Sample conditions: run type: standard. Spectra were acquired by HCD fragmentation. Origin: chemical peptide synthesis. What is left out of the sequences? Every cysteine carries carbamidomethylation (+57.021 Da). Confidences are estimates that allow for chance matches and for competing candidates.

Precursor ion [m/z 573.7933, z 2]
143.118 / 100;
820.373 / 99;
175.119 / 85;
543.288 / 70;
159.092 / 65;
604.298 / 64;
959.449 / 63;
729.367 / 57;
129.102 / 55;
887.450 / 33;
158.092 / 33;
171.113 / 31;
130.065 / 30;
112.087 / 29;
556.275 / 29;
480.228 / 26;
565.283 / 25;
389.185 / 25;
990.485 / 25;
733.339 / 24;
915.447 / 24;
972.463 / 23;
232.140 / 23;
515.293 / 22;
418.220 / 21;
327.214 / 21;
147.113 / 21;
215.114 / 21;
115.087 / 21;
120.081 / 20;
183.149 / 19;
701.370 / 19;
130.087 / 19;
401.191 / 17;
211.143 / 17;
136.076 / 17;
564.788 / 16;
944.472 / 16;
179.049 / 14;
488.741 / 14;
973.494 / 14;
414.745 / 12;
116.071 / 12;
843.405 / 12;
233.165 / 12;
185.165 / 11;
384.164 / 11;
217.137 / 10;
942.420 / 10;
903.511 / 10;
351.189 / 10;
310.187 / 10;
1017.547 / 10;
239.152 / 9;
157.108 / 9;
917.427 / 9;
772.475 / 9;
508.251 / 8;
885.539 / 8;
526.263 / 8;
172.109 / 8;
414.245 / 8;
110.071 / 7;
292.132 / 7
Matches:
  AVRSEWWGR [0.99]
Mods: none
Formula: C52H75N17O13
Calculated mass: 1145.5730 Da
Order not fixed by the main ion series: A1-V2
Interpreted peaks: 112.087 = immonium R-NH3; 143.118 = a2; 157.108 = y1-H2O; 158.092 = y1-NH3; 159.092 = immonium W; 171.113 = b2; 175.119 = y1; 215.114 = y2-NH3; 232.140 = y2; 310.187 = b3-NH3; 327.214 = b3; 401.191 = y3-NH3; 414.245 = b4; 418.220 = y3; 480.228 = y7-NH3++; 488.741 = y7++; 515.293 = a5; 526.263 = b5-NH3; 543.288 = b5; 564.788 = precursor-H2O++; 565.283 = precursor-NH3++; 604.298 = y4; 701.370 = a6; 729.367 = b6; 733.339 = y5; 820.373 = y6; 887.450 = a7; 915.447 = b7; 944.472 = a8; 959.449 = y7-NH3; 972.463 = b8